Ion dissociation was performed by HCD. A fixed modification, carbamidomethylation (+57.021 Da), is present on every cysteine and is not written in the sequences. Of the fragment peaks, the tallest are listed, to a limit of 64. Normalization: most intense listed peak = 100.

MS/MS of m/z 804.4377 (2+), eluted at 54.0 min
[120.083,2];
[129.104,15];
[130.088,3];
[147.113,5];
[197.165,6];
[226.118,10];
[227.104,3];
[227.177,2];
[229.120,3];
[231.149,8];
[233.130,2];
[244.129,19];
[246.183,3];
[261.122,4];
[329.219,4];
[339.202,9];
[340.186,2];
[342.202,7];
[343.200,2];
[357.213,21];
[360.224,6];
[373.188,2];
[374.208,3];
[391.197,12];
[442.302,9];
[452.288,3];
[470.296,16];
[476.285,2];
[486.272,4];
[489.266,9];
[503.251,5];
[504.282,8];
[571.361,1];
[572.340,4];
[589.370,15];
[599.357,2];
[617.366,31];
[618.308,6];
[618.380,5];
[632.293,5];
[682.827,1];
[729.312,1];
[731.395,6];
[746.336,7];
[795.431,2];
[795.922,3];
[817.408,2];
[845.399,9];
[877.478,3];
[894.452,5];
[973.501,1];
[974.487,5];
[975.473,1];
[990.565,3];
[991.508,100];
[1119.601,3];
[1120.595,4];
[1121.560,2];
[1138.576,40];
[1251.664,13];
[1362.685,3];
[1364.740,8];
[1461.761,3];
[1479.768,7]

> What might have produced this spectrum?
  KDILFPYIEENVK [near certain, 99%]

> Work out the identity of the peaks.
- y1 +K, 147.113
- y2 +V, 246.183
- y3 +N, 360.224
- y4 +E, 489.266
- y5 +E, 618.308
- y6 +I, 731.395
- y7 +Y, 894.452
- y8 +P, 991.508
- y9 +F, 1138.576
- y10 +L, 1251.664
- y11 +I, 1364.740
- y12 +D, 1479.768
- b2 +KD, 244.129
- b3 +I, 357.213
- b4 +L, 470.296
- b5 +F, 617.366
- b7 +PY, 877.478
- b8 +I, 990.565
- b9 +E, 1119.601
- b11 +EN, 1362.685
- b12 +V, 1461.761
- y1-NH3, 130.088
- y3-NH3, 343.200
- y8-H2O, 973.501
- y8-NH3, 974.487
- y9-NH3, 1121.560
- b2-H2O, 226.118
- b2-NH3, 227.104
- b3-H2O, 339.202
- b3-NH3, 340.186
- b4-H2O, 452.288
- b5-H2O, 599.357
- a3, 329.219
- a4, 442.302
- a5, 589.370
- parent-H2O++, 795.431
- parent-NH3++, 795.922
- internal IL, 227.177
- internal DI, 229.120
- internal PY-CO, 233.130
- internal PY, 261.122
- internal DIL, 342.202
- internal PYI, 374.208
- internal PYIE, 503.251
- internal PYIEE, 632.293
- internal PYIEEN, 746.336
- imm(F), 120.083
- b9 isotope, 1120.595

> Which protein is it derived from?
Enolase-phosphatase E1 (ENOPH1, Q9UHY7), residues 28 to 40.

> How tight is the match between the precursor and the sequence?
Referenced to the computed m/z of 804.4376, the error is +0.1 ppm.

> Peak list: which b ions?
b2, b3, b4, b5, b7, b8, b9, b11 and b12.